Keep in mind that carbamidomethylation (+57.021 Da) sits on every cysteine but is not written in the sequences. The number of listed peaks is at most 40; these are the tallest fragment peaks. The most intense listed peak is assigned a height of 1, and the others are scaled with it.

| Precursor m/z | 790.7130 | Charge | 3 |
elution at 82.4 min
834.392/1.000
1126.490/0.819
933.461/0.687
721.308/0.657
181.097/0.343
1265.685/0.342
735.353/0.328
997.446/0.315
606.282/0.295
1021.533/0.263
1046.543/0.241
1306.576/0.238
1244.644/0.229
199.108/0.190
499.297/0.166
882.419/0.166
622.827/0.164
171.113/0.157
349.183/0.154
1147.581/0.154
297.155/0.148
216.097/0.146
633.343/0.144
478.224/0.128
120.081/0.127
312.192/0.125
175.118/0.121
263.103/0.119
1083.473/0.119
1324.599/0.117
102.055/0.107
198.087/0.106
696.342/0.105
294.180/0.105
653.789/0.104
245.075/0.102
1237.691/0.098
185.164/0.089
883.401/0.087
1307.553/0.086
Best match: (carb)-AAGAHGVQFDEPTLVLDQESSR 45%; else something else 55%
Neutral mass: 2369.117 Da
Peak annotations:
834.392  y7
1126.490  b11
933.461  y8
721.308  y6
181.097  int PT-H2O
735.353  b8
997.446  b10
606.282  y5
1046.543  y9
1306.576  b13-H2O
1244.644  y11
199.108  int PT
882.419  b9
622.827  y11^2+
171.113  int PT-CO
349.183  y3
1147.581  y10
478.224  y4
120.081  Imm-F
312.192  int PTL
175.118  y1
263.103  int FD
1324.599  b13
102.055  Imm-E
294.180  int PTL-H2O
653.789  b13-H2O^2+
245.075  int DE
1307.553  b13-NH3

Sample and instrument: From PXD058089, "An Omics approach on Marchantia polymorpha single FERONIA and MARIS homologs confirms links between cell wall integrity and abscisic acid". Sample: Marchantia polymorpha. Conditions of this sample: run type: fraction series; material: thallus with rhizoids; pooled conditions: Tak-1, Tak-2, Mpfer-1, Mpmri-1; extract: strong cation exchange fractionation; fraction: SCX fraction 5. The protease here was trypsin. The measurements used Q Exactive Plus as the mass spectrometer and HCD for fragmentation.